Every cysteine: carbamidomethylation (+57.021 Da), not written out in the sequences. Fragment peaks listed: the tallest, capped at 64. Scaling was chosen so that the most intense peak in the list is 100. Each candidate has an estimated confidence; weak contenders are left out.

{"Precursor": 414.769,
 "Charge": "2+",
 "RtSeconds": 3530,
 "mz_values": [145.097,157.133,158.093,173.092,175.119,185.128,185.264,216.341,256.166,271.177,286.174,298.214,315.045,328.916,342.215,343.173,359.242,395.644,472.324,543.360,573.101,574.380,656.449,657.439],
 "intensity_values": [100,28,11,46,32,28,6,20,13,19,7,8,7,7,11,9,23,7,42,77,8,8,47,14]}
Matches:
* TALAIALR, 99%
Modified residues: none
Elemental formula: C37H69N11O10
Calculated mass: 827.5229 Da
Explained intensity: 85%
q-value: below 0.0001
From protein: tRNA dimethylallyltransferase (miaA, B4F265)
Protein positions: 24-31
Precursor neutral mass: 827.523 Da
Ions assigned: y1 = 175.119, y3 = 359.242, y4 = 472.324, y5 = 543.360, y6 = 656.449, b2 = 173.092, b3 = 286.174, y1-NH3 = 158.093, y2-NH3 = 271.177, y3-NH3 = 342.215, a2 = 145.097, internal AL-CO = 157.133, internal AL = 185.128, internal ALA = 256.166, internal LAI = 298.214

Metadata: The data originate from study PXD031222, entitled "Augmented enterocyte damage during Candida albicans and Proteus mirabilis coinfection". Organisms in this study: Candida albicans and Proteus mirabilis HI4320. Proteins were proteolysed with trypsin. Spectrometer: Q Exactive HF.